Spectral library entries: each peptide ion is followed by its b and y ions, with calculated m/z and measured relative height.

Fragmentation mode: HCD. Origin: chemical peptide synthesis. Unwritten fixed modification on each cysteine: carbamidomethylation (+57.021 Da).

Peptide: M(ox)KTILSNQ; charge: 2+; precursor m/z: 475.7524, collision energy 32
    mass=147.076;height=100 = y1
    mass=261.119;height=20 = y2
    mass=276.138;height=29 = b2
    mass=302.180;height=1 = b5++
    mass=345.696;height=2 = b6++
    mass=348.151;height=8 = y3
    mass=377.185;height=18 = b3
    mass=402.235;height=5 = y7++
    mass=461.235;height=3 = y4
    mass=490.269;height=37 = b4
    mass=603.353;height=25 = b5
    mass=690.385;height=15 = b6
    mass=804.428;height=10 = b7

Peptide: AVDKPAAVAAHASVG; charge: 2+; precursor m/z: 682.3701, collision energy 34
    mass=171.113;height=36 = b2
    mass=175.108;height=12 = y2
    mass=286.140;height=33 = b3
    mass=376.719;height=6 = b8++
    mass=412.237;height=8 = b9++
    mass=470.236;height=44 = y5
    mass=475.756;height=11 = y11++
    mass=511.287;height=9 = b5
    mass=516.285;height=56 = b11++
    mass=539.804;height=18 = y12++
    mass=541.273;height=14 = y6
    mass=551.804;height=47 = b12++
    mass=595.320;height=41 = b13++
    mass=612.310;height=21 = y7
    mass=653.362;height=12 = b7
    mass=711.378;height=15 = y8
    mass=752.430;height=15 = b8
    mass=782.416;height=15 = y9
    mass=823.467;height=17 = b9
    mass=853.453;height=9 = y10
    mass=894.504;height=70 = b10
    mass=950.505;height=100 = y11
    mass=1193.627;height=8 = y13

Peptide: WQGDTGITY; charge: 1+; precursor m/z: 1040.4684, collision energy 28
    mass=182.081;height=3 = y1
    mass=283.129;height=42 = y2
    mass=315.145;height=100 = b2
    mass=372.167;height=23 = b3
    mass=396.213;height=5 = y3
    mass=453.234;height=3 = y4
    mass=487.194;height=64 = b4
    mass=588.241;height=32 = b5
    mass=645.263;height=46 = b6
    mass=669.309;height=4 = y6
    mass=726.330;height=25 = y7
    mass=758.347;height=84 = b7
    mass=854.389;height=11 = y8
    mass=859.394;height=30 = b8

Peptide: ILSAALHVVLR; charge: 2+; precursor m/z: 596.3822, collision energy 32
    mass=175.119;height=7 = y1
    mass=227.175;height=25 = b2
    mass=288.203;height=4 = y2
    mass=312.203;height=7 = y5++
    mass=314.207;height=7 = b3
    mass=368.745;height=5 = y6++
    mass=385.245;height=2 = b4
    mass=387.271;height=7 = y3
    mass=404.264;height=9 = y7++
    mass=439.782;height=12 = y8++
    mass=456.282;height=8 = b5
    mass=483.298;height=56 = y9++
    mass=486.340;height=14 = y4
    mass=539.840;height=34 = y10++
    mass=569.366;height=1 = b6
    mass=623.399;height=38 = y5
    mass=706.425;height=4 = b7
    mass=736.483;height=25 = y6
    mass=805.493;height=2 = b8
    mass=807.520;height=26 = y7
    mass=878.557;height=19 = y8
    mass=904.561;height=2 = b9
    mass=965.589;height=100 = y9
    mass=1017.646;height=1 = b10
    mass=1078.673;height=10 = y10

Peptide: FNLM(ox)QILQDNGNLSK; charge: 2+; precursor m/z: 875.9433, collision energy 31
    mass=147.113;height=10 = y1
    mass=234.145;height=26 = y2
    mass=262.119;height=85 = b2
    mass=347.229;height=13 = y3
    mass=375.203;height=43 = b3
    mass=461.272;height=7 = y4
    mass=518.293;height=21 = y5
    mass=522.238;height=22 = b4
    mass=615.328;height=3 = y11++
    mass=632.336;height=29 = y6
    mass=650.297;height=17 = b5
    mass=688.846;height=2 = y12++
    mass=745.388;height=5 = y13++
    mass=747.363;height=42 = y7
    mass=763.381;height=12 = b6
    mass=875.422;height=40 = y8
    mass=988.506;height=100 = y9
    mass=1004.523;height=1 = b8
    mass=1101.590;height=36 = y10
    mass=1229.648;height=24 = y11
    mass=1376.684;height=9 = y12
    mass=1489.768;height=3 = y13

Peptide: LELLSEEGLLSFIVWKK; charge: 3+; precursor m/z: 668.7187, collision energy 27
    mass=147.113;height=9 = y1
    mass=243.134;height=80 = b2
    mass=275.208;height=7 = y2
    mass=356.218;height=31 = b3
    mass=461.287;height=7 = y3
    mass=469.302;height=5 = b4
    mass=560.355;height=6 = y4
    mass=595.868;height=4 = y10++
    mass=660.390;height=6 = y11++
    mass=673.440;height=5 = y5
    mass=724.911;height=11 = y12++
    mass=768.427;height=82 = y13++
    mass=820.508;height=4 = y6
    mass=824.969;height=53 = y14++
    mass=881.511;height=100 = y15++
    mass=907.540;height=13 = y7
    mass=946.032;height=22 = y16++
    mass=1020.624;height=9 = y8
    mass=1133.708;height=2 = y9
    mass=1190.730;height=6 = y10
    mass=1319.772;height=2 = y11
    mass=1535.847;height=3 = y13

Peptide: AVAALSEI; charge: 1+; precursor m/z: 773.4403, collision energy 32
    mass=132.102;height=3 = y1
    mass=171.113;height=23 = b2
    mass=242.150;height=95 = b3
    mass=261.145;height=9 = y2
    mass=313.187;height=100 = b4
    mass=348.177;height=12 = y3
    mass=426.271;height=23 = b5
    mass=461.261;height=7 = y4
    mass=513.303;height=8 = b6

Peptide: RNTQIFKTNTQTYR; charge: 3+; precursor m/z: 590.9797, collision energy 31
    mass=175.119;height=22 = y1
    mass=439.230;height=22 = y3
    mass=495.280;height=33 = b8++
    mass=500.258;height=56 = b4
    mass=506.265;height=33 = y8++
    mass=567.289;height=22 = y4
    mass=579.799;height=11 = y9++
    mass=613.342;height=100 = b5
    mass=668.336;height=44 = y5
    mass=760.410;height=89 = b6
    mass=782.379;height=56 = y6
    mass=883.427;height=100 = y7
    mass=888.505;height=22 = b7
    mass=1011.522;height=22 = y8

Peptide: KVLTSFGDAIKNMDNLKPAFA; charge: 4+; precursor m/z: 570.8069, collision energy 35
    mass=228.171;height=29 = b2
    mass=237.123;height=93 = y2
    mass=308.160;height=7 = y3
    mass=341.255;height=39 = b3
    mass=405.213;height=100 = y4
    mass=424.729;height=7 = b8++
    mass=442.302;height=21 = b4
    mass=460.248;height=7 = b9++
    mass=529.334;height=79 = b5
    mass=533.308;height=68 = y5
    mass=624.824;height=25 = y11++
    mass=637.859;height=18 = b12++
    mass=646.392;height=14 = y6
    mass=681.366;height=18 = y12++
    mass=682.035;height=29 = b19+++
    mass=703.379;height=11 = b13++
    mass=716.884;height=14 = y13++
    mass=733.424;height=14 = b7
    mass=760.435;height=18 = y7
    mass=760.893;height=29 = b14++
    mass=774.398;height=11 = y14++
    mass=802.909;height=21 = y15++
    mass=817.914;height=21 = b15++
    mass=848.451;height=32 = b8
    mass=874.456;height=25 = b16++
    mass=875.462;height=14 = y8
    mass=919.488;height=32 = b9
    mass=938.503;height=14 = b17++
    mass=1032.572;height=29 = b10
    mass=1120.546;height=7 = y10
    mass=1160.667;height=7 = b11

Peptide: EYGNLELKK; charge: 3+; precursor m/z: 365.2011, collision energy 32
    mass=147.113;height=99 = y1
    mass=194.650;height=10 = y3++
    mass=275.208;height=96 = y2
    mass=293.113;height=2 = b2
    mass=315.713;height=20 = y5++
    mass=372.734;height=17 = y6++
    mass=388.292;height=95 = y3
    mass=401.245;height=43 = y7++
    mass=464.178;height=2 = b4
    mass=482.777;height=2 = y8++
    mass=517.334;height=100 = y4
    mass=577.262;height=1 = b5
    mass=630.419;height=75 = y5
    mass=744.461;height=5 = y6
    mass=801.483;height=14 = y7

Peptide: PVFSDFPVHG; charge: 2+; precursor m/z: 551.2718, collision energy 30
    mass=197.128;height=87 = b2
    mass=213.098;height=66 = y2
    mass=312.167;height=3 = y3
    mass=344.197;height=14 = b3
    mass=409.219;height=48 = y4
    mass=431.229;height=5 = b4
    mass=513.756;height=2 = b9++
    mass=546.256;height=15 = b5
    mass=556.288;height=30 = y5
    mass=671.315;height=10 = y6
    mass=693.324;height=15 = b6
    mass=758.347;height=33 = y7
    mass=790.377;height=3 = b7
    mass=889.445;height=7 = b8
    mass=905.415;height=100 = y8
    mass=1004.484;height=21 = y9

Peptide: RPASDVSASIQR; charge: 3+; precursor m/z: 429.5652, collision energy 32
    mass=175.119;height=12 = y1
    mass=254.161;height=3 = b2
    mass=264.132;height=2 = b5++
    mass=303.178;height=15 = y2
    mass=325.198;height=3 = b3
    mass=357.182;height=3 = b7++
    mass=412.230;height=3 = b4
    mass=416.262;height=12 = y3
    mass=503.294;height=47 = y4
    mass=527.257;height=100 = b5
    mass=574.331;height=26 = y5
    mass=626.326;height=19 = b6
    mass=661.363;height=27 = y6
    mass=713.358;height=7 = b7
    mass=784.395;height=3 = b8

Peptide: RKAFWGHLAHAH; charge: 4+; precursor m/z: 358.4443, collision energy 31
    mass=156.077;height=100 = y1
    mass=178.624;height=7 = b3++
    mass=182.590;height=9 = y3++
    mass=218.109;height=4 = y4++
    mass=227.114;height=42 = y2
    mass=252.158;height=4 = b4++
    mass=274.651;height=7 = y5++
    mass=285.203;height=14 = b2
    mass=295.161;height=8 = b7+++
    mass=343.180;height=12 = y6++
    mass=345.198;height=2 = b5++
    mass=356.240;height=12 = b3
    mass=364.173;height=20 = y3
    mass=371.691;height=18 = y7++
    mass=373.708;height=6 = b6++
    mass=435.210;height=31 = y4
    mass=442.238;height=78 = b7++
    mass=464.730;height=9 = y8++
    mass=498.780;height=12 = b8++
    mass=503.309;height=10 = b4
    mass=534.299;height=10 = b9++
    mass=548.294;height=16 = y5
    mass=602.828;height=2 = b10++
    mass=685.353;height=4 = y6
    mass=689.388;height=2 = b5
    mass=742.374;height=4 = y7
    mass=746.410;height=11 = b6
    mass=883.469;height=2 = b7
    mass=1067.590;height=2 = b9

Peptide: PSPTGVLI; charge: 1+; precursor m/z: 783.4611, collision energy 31
    mass=185.092;height=10 = b2
    mass=245.186;height=6 = y2
    mass=383.193;height=16 = b4
    mass=440.214;height=31 = b5
    mass=539.282;height=100 = b6
    mass=599.376;height=97 = y6
    mass=652.366;height=59 = b7
    mass=686.408;height=11 = y7